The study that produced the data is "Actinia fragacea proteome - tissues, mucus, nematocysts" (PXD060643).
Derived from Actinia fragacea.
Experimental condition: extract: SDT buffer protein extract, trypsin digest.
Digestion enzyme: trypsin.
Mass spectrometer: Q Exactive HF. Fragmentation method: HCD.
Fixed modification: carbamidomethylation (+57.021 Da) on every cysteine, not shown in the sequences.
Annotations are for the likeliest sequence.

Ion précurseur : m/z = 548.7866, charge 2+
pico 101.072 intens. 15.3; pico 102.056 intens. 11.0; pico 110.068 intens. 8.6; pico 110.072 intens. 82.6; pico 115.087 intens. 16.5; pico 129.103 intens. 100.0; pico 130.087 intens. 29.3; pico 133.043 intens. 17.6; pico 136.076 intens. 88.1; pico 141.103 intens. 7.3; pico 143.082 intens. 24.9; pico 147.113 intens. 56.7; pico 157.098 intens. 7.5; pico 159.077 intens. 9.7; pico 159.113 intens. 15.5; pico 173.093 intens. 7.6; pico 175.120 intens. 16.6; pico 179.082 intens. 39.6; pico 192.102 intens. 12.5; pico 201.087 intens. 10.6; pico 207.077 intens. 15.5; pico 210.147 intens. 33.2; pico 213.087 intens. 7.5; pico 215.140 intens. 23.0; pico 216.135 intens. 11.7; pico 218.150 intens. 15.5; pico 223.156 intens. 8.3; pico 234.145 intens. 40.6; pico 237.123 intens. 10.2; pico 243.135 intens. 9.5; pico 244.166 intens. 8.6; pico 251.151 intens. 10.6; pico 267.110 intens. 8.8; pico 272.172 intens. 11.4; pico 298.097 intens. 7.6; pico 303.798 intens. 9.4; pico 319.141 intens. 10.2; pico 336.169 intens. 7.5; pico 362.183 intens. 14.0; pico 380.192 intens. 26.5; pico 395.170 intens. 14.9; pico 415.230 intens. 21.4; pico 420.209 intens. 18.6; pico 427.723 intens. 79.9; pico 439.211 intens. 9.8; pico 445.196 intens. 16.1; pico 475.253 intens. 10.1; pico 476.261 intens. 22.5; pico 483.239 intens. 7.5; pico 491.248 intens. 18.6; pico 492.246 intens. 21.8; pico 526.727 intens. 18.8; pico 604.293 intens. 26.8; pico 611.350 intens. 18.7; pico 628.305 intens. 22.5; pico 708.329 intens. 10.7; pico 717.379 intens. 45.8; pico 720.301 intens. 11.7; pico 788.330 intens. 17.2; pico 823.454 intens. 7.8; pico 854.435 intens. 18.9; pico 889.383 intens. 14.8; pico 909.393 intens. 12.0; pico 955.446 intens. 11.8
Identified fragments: 129.10 y1-H2O; 110.07 imm H; 427.72 y7++; 147.11 y1; 717.38 y6; 130.09 y1-NH3; 604.29 y5; 380.19 b3; 215.14 a2; 492.25 y8++; 854.44 y7; 218.15 y2; 101.07 imm Q; 362.18 b3-H2O; 102.06 imm E; 475.25 y4; 243.14 b2; 483.24 y8-H2O++
Peptide candidates:
1) LEHLEEQAK (confidence 0.99)
Modified residues: none; Elemental formula: C47H77N13O17; Monoisotopic mass: 1095.5560 Da; Mass error: +2.4 ppm; Explained intensity: 44%; Backbone bonds with an ion: 7 of 8; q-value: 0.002; Source protein: Tropomodulin-1-like (LOC116299878, A0A6P8IEN3); Location: 71-79; Specificity: one end was not made by the enzyme